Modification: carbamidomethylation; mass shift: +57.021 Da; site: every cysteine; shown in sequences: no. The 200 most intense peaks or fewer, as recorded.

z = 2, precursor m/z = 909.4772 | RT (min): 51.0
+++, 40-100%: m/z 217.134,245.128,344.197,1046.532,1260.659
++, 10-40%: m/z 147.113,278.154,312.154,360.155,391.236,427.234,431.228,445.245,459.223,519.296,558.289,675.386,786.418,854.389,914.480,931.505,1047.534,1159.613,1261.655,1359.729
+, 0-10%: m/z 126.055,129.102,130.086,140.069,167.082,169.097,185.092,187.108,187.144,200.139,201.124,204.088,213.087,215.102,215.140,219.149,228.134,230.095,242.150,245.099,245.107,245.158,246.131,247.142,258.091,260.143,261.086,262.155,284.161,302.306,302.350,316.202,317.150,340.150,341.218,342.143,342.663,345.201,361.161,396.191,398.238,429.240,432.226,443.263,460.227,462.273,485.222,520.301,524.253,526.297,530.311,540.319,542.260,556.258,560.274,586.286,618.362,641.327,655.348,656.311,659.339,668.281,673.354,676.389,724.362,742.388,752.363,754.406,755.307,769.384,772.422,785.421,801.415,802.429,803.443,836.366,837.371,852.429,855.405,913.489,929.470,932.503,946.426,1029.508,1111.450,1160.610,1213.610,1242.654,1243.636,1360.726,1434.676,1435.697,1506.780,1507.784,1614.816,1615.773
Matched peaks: y1 +K 147.11, y2 +M 278.15, y3 +L 391.24, y4 +A 462.27, y5 +G 519.30, y6 +V 618.36, y7 +G 675.39, y8 +Q 803.44, y9 +Q 931.51, y10 +D 1046.53, y11 +L 1159.61, y12 +T 1260.66, y13 +V 1359.73, y15++ +PF 802.43, b2 +VD 215.10, b3 +P 312.15, b4 +F 459.22, b5 +V 558.29, b6 +T 659.34, b7 +L 772.42, y1-H2O 129.10, y1-NH3 130.09, y2-H2O 260.14, y4-NH3 445.25, y8-NH3 786.42, y9-NH3 914.48, y10-NH3 1029.51, y12-H2O 1242.65, y12-NH3 1243.64, b6-H2O 641.33, b7-H2O 754.41, a2 187.11, a3 284.16, a4 431.23, internal DP-CO 185.09, internal TL-CO 187.14, internal VT 201.12, internal DP 213.09, internal TL 215.14, internal PF-CO 217.13, internal FV-CO 219.15, internal VGA 228.13, internal GAL 242.15, internal PF 245.13, internal FV 247.14, internal VGAL 341.22, internal PFV 344.20, internal DPF 360.16, internal PFVTLD 673.35, internal PF 13C 246.13, internal PFV 13C 345.20, internal DPF 13C 361.16, b4 13C 460.23, y5 13C 520.30, y7 13C 676.39, y9 13C 932.50, y10 13C 1047.53, y11 13C 1160.61, y12 13C 1261.66, y13 13C 1360.73
Leading candidate: VDPFVTLDQQGVGALMK
Conf.: 0.99
Other candidates: none
Modifications: none; Formula: C81H132N20O25S; Theoretical neutral mass: 1816.9393 Da; Precursor error: +0.3 ppm; Intensity explained: 79%; Bond coverage: 15 of 16; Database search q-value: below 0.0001; Taxon: Giardia duodenalis; Measured neutral mass: 1816.940 Da

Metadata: The sample analysed here came from Giardia duodenalis assemblage B. Sample details: strain: WBC6; material: trophozoites; genotype: wild type (untransfected); medium: modified TYI-S-33. Digestion: trypsin. The peptide ions were fragmented by HCD; the mass spectrometer was Q Exactive HF.